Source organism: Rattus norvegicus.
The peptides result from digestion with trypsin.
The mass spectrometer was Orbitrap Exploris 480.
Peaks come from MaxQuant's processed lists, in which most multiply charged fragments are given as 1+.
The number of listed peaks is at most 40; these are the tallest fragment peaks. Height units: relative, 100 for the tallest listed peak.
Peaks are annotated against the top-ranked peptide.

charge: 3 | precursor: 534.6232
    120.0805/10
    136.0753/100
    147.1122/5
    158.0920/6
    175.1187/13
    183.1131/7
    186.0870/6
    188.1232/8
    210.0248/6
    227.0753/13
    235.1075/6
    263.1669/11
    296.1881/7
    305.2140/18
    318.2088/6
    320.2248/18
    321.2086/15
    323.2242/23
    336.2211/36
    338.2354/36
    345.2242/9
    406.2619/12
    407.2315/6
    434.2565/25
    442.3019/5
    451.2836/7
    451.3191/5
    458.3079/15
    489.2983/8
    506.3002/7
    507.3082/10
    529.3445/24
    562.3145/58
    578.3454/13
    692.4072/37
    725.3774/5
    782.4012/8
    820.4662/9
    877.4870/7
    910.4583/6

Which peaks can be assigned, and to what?
mz,ion
175.1187,y1
345.2242,y3
458.3079,y4
529.3445,y5
692.4072,y6
820.4662,y7
877.4870,y8
434.2565,b1
562.3145,b2
725.3774,b3
782.4012,b4
910.4583,b5
158.0920,y1-NH3
406.2619,a1
186.0870,int(GQ)
235.1075,int(YA)
136.0753,Y immonium
305.2140,cleaved tag

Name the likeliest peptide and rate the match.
{"(+304.21)-EQYGQYALAVR": 0.99}

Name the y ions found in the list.
y1, y3, y4, y5, y6, y7 and y8.

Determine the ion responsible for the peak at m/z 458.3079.
The peak at m/z 458.3079 is the ion y4, which here means the last 4 residues (LAVR), charge 1+.

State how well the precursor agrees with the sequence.
Theoretical m/z 534.6251; mass error -3.5 ppm.

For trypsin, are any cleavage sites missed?
No missed cleavages.